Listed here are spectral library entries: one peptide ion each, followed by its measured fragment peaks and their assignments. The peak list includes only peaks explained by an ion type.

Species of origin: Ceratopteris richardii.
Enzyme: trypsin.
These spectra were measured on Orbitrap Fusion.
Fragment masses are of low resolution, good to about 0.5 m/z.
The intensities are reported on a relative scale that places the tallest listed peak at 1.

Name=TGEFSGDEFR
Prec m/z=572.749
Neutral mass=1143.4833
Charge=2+
Ion m/z | Abund | Ion
---: | ---: | ---:
288.03 | 0.331 | b3
322.18 | 0.146 | y2
429.19 | 0.086 | y7(2+)
435.13 | 0.273 | b4
451.18 | 0.106 | y3
504.19 | 0.099 | b5-18
522.15 | 0.172 | b5
563.91 | 0.986 | parent-18(2+)
566.22 | 0.209 | y4
623.23 | 0.710 | y5
624.34 | 0.146 | y5 iso1
710.25 | 1.000 | y6
711.28 | 0.286 | y6 iso1
857.34 | 0.993 | y7
858.29 | 0.378 | y7 iso1
986.34 | 0.089 | y8
P(correct): 99%

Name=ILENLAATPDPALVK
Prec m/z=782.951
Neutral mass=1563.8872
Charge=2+
Ion m/z | Abund | Ion
---: | ---: | ---:
527.33 | 0.219 | y5
566.29 | 0.138 | b5-17
583.37 | 0.299 | b5
584.36 | 0.105 | b5 iso1
654.38 | 0.311 | b6
707.35 | 0.092 | b7-18
708.35 | 0.405 | b7-17
709.33 | 0.157 | b7-17 iso1
739.39 | 1.000 | y7
740.38 | 0.384 | y7 iso1
774.30 | 0.515 | parent-18(2+)
826.47 | 0.269 | b8
827.37 | 0.105 | b8 iso1
840.45 | 0.785 | y8
841.47 | 0.314 | y8 iso1
911.52 | 0.657 | y9
912.53 | 0.258 | y9 iso1
982.49 | 0.864 | y10
983.53 | 0.340 | y10 iso1
1319.62 | 0.122 | b13
1418.73 | 0.158 | b14
1419.74 | 0.140 | b14 iso1
P(correct): 99%

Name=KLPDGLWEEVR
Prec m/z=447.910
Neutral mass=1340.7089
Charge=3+
Ion m/z | Abund | Ion
---: | ---: | ---:
175.12 | 0.085 | y1
274.12 | 0.100 | y2
359.61 | 0.906 | y5(2+)
403.18 | 0.349 | y3
405.87 | 1.000 | b7(2+)
470.34 | 0.387 | b8(2+)
511.21 | 0.179 | b5
532.26 | 0.730 | y4
533.28 | 0.167 | y4 iso1
624.29 | 0.714 | b6
625.33 | 0.311 | b6 iso1
718.30 | 0.369 | y5
719.24 | 0.147 | y5 iso1
810.31 | 0.101 | b7
P(correct): 99%

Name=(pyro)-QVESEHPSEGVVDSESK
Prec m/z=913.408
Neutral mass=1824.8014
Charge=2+
Ion m/z | Abund | Ion
---: | ---: | ---:
565.20 | 0.121 | y5
567.21 | 0.092 | y11(2+)
635.99 | 0.200 | y12(2+)
676.39 | 0.107 | b6-17
693.01 | 0.310 | b6
744.02 | 0.174 | y14(2+)
820.49 | 0.115 | y8
877.44 | 1.000 | b8
878.59 | 0.395 | b8 iso1
1063.46 | 0.082 | b10
1133.62 | 0.900 | y11
1134.56 | 0.512 | y11 iso1
1261.43 | 0.182 | b12
1262.38 | 0.109 | b12 iso1
1270.52 | 0.175 | y12
1592.56 | 0.081 | b15
1593.48 | 0.079 | b15 iso1
P(correct): 99%

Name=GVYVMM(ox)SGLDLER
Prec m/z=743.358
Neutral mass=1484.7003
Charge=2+
Ion m/z | Abund | Ion
---: | ---: | ---:
532.26 | 0.231 | y4 or b5-18
665.12 | 0.475 | y11(2+)
679.35 | 0.106 | b6-18
697.37 | 0.202 | b6
702.26 | 0.213 | y6
733.89 | 1.000 | parent-18(2+)
789.41 | 0.184 | y7
936.39 | 0.182 | y8
1067.45 | 0.492 | y9
1068.41 | 0.149 | y9 iso1
1166.56 | 0.203 | y10
1311.52 | 0.129 | b12
P(correct): 90%
Competing matches: GVYVM(ox)MSGLDLER (confidence 10%)